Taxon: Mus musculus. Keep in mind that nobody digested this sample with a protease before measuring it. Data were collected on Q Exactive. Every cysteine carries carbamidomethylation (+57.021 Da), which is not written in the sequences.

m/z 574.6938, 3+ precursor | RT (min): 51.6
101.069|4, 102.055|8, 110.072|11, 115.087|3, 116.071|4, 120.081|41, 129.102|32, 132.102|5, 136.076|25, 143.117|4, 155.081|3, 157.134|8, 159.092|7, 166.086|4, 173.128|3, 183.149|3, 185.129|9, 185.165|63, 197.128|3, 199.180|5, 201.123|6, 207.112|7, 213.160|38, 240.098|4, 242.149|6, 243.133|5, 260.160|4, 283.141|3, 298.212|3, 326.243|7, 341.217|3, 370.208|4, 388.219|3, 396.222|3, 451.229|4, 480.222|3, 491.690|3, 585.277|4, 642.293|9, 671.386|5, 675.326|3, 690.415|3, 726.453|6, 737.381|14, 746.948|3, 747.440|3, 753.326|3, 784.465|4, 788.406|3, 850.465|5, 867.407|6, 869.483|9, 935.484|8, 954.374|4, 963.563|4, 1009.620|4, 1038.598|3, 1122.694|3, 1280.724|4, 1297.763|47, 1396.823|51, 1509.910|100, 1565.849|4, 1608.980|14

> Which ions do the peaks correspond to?
y1: 132.102
a2: 185.165
b2: 213.160
y2-H2O: 242.149
y2-NH3: 243.133
y2: 260.160
b3: 326.243
y3-H2O: 370.208
y3: 388.219
y6: 726.453
y14-NH3^2: 746.948
y12-NH3: 1280.724
y12: 1297.763
y13: 1396.823
y14: 1509.910
y15: 1608.980

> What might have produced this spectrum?
1. IVLVGGSTRIPKIQQL [0.99]

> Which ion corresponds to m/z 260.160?
Peak at m/z 260.160, assigned y2: the last 2 residues (QL), charge 1+.

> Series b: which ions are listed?
b2 and b3.